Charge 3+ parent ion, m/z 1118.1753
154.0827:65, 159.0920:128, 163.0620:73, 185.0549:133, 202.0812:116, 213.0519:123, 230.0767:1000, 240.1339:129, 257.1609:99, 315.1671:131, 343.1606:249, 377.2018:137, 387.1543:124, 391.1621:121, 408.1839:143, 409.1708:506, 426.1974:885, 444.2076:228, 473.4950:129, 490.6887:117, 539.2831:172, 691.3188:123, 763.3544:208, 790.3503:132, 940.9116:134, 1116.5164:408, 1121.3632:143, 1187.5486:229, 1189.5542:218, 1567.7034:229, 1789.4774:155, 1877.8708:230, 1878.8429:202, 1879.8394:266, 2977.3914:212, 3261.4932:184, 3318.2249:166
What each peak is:
377.2018	y3 +KTE
1116.5164	y9
1187.5486	y10 +A
1567.7034	y14
1877.8708	y18
230.0767	b2 +DN
343.1606	b3 +L
444.2076	b4 +T
213.0519	b2-NH3
426.1974	b4-H2O
539.2831	b5-H2O
202.0812	a2
315.1671	a3
240.1339	int(PAA)
257.1609	int(QK)
159.0920	W immonium
What it could be:
1. DNLTLWTSSEAEQPAAAGHADAPQQEEQKTE (prob. 90%)
PTMs: none
Elemental formula: C140H214N40O56
Calculated mass: 3351.5127 Da
Precursor mass error: -2.6 ppm
Explained intensity: 56%
Bonds covered: 8 of 30
Protein: DNA damage checkpoint protein rad24 (MMYC01_205052, A0A175W2D6)
Organism: Madurella mycetomatis
Residues the ladder does not order: D1-N2, L5-Q13, P14-A17, G18-D21, P23-Q28, K29-E31

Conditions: The sample was sourced from Madurella mycetomatis. Recorded for this sample: strain: MM55; material: mycelia; treatment: iron limitation; time: 7 days; medium: iron-deplete yeast nitrogen base with glucose and glutamine, pH 6.5; extract: SDS lysate, FASP tryptic digest. The protease here was trypsin. Instrument: Q Exactive (fragmentation by HCD).